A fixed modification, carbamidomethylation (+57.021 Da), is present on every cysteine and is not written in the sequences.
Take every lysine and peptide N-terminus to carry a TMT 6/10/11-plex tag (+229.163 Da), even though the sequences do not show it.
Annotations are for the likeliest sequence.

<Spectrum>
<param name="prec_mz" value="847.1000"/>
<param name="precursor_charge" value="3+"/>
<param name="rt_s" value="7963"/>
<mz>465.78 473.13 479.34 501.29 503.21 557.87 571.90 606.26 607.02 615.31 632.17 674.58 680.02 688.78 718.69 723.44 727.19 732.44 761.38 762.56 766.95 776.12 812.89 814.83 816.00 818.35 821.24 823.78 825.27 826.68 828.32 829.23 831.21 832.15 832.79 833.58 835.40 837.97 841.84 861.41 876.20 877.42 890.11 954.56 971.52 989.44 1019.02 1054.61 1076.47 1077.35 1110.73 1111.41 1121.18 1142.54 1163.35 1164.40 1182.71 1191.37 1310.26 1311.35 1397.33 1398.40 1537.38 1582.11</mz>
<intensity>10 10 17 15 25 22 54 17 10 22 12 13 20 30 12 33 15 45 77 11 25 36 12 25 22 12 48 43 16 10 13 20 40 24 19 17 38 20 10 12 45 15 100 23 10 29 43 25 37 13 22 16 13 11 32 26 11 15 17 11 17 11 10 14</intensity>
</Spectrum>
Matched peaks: y5 = 503.21, y6 +E = 632.17, y7 +E = 761.38, y8 +D = 876.20, y9 +L = 989.44, y10 +S = 1076.47, y11 +S = 1163.35, b2 +RD = 501.29, b5 +LLT = 828.32, b6^2 +E = 479.34, b8 +GQ = 1142.54, b8^2 = 571.90, b10^2 +SF = 688.78, b11^2 +S = 732.44, b12^2 +S = 776.12, b14^2 +LD = 890.11, b16^2 +EE = 1019.02, b17^2 +A = 1054.61, b10-18^2 = 680.02, b11-18^2 = 723.44, b12-18^2 = 766.95, b9^2 or y6-17 = 615.31, b15^2 or y18-18^2 = 954.56, y7 iso1 = 762.56, y10 iso1 = 1077.35, y11 iso1 = 1164.40
Likeliest peptide: RDLLTEGQSFSSLDEEALGSR, 99%
Molecular formula: C104[13C]4H176N29[15N]O40
Calculated monoisotopic mass: 2538.2765 Da
Mass error: +0.7 ppm
Intensity explained: 55%
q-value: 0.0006

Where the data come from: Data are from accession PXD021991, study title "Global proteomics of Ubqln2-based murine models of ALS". The study covers Homo sapiens and Mus musculus. Sample conditions: material: hippocampus; tmt channels: Ubqln2 knockout and wild type littermates mixed; method: TMT10-plex SPS-MS3, Orbitrap Fusion; fraction: 11. The peptides come from proteins digested with trypsin. Method used for fragmentation: CID. The fragment scans are low resolution (about ±0.5 m/z).